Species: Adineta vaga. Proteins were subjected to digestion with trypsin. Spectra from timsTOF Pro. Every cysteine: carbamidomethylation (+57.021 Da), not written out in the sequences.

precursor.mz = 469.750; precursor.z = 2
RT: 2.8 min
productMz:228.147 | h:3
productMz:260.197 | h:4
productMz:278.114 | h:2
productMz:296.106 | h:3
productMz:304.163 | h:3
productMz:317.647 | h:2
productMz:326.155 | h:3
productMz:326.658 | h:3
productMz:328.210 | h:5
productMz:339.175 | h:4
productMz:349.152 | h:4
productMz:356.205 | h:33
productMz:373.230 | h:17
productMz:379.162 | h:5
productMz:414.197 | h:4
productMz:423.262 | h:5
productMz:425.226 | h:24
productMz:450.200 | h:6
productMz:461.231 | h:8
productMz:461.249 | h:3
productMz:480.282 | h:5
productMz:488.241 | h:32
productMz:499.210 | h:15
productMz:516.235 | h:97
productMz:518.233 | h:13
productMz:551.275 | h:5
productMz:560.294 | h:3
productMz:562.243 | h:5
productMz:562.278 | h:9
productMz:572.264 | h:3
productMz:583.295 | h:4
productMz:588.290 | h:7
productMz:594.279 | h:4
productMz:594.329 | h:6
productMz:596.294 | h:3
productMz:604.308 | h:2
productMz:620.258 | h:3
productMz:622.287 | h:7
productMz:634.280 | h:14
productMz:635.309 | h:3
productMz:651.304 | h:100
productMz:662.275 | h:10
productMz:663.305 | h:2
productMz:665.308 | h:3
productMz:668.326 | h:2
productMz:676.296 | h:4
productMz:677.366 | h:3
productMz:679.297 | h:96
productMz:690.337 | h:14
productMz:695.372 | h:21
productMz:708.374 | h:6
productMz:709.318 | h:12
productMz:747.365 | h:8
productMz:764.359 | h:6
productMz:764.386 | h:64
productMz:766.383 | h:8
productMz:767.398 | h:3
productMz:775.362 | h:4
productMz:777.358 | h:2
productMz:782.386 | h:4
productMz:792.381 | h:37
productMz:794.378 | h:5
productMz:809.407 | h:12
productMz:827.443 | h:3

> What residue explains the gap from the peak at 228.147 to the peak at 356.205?
The gap is 128.058, which matches glutamine (Q), residue mass 128.059.

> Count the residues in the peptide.
Residue count: 7.

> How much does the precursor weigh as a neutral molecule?
It comes to 937.485 Da, via (m/z − 1.00728) × 2.

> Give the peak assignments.
a5 651.304
b4 516.235
b5 679.297
a6 764.386
b6 792.381
b3 356.205
a4 488.241
b4-17 499.210
b5-17 662.275
parent-17(2+) 461.231
a3 328.210
y3 423.262
y6 782.386
b3-17 339.175
y2 260.197
y4 583.295
b6-17 775.362
b2 228.147

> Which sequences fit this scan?
RAQCYIK [very high, 99%]

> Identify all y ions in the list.
y2, y3, y4 and y6.

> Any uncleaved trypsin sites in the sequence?
Uncut after R1; total 1.

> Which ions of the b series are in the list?
b2, b3, b4, b5 and b6.